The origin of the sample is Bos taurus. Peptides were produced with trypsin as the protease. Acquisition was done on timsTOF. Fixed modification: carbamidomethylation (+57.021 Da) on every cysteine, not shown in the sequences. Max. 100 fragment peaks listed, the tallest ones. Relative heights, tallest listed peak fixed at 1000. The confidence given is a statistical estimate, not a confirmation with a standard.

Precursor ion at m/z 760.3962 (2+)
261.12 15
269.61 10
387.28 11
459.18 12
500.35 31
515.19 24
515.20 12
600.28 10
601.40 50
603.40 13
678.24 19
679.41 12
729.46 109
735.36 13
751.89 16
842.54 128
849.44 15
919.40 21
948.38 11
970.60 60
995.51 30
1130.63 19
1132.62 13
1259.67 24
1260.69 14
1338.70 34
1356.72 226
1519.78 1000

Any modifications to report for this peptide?
No, none.

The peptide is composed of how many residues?
Its length is 12 residues.

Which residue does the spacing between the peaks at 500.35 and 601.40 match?
Difference 101.05, in line with threonine (T) (residue mass 101.05).

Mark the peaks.
500.35 y_4
601.40 y_5 +T
729.46 y_6 +Q
842.54 y_7 +L
970.60 y_8 +Q
1130.63 y_9 +C
1259.67 y_10 +E
1356.72 y_11 +P
261.12 b_2 +YP
678.24 b_5 +ECQ
919.40 b_7 +LQ
1338.70 y_11-H2O
751.89 p-NH3++
1519.78 p
515.19 int PECQ

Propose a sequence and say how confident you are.
YPECQLQTLVLR [confident]

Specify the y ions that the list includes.
y4, y5, y6, y7, y8, y9, y10 and y11.

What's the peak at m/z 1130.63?
That peak, m/z 1130.63, is y_9: the last 9 residues (CQLQTLVLR), charge 1+.

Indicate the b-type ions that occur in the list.
b2, b5 and b7.